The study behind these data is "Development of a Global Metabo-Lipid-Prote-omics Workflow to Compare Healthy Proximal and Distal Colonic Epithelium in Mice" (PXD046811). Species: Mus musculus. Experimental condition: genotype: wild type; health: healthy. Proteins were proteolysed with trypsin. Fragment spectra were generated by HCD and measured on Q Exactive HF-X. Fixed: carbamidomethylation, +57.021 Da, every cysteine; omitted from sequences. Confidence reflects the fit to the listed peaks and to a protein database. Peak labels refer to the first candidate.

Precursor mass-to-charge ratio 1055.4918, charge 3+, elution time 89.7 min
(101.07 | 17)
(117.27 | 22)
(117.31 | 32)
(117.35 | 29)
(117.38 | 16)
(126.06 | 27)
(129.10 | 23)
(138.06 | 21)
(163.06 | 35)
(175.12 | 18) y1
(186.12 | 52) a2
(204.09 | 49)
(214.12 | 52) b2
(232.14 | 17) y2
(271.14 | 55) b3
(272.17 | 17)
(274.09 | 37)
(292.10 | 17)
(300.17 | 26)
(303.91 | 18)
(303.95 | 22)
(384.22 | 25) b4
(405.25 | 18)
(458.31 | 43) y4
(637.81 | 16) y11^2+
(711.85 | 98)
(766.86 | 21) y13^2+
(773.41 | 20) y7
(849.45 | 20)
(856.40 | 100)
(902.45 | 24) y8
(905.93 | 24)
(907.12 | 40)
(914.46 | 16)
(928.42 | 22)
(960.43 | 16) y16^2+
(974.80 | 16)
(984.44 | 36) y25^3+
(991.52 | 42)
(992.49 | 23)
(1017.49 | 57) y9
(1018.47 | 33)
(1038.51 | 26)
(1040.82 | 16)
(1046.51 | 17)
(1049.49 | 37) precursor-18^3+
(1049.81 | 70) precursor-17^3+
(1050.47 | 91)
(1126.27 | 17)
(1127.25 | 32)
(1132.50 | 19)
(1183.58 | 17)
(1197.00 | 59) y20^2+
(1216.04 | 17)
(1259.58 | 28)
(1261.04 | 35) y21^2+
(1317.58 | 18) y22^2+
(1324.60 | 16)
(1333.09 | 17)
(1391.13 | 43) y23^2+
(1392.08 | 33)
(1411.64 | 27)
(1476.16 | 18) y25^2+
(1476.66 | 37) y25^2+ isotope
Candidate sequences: {"NVGIFLKNEDDEEEEEEKDEAEDLLGR": "90%"}
Mods: none
Mass error: +6.9 ppm
Intensity explained: 38%
Backbone bonds with an ion: 15 of 26
Order not shown by the fragments: N1-V2, N8-D11, E17-K18, A21-D23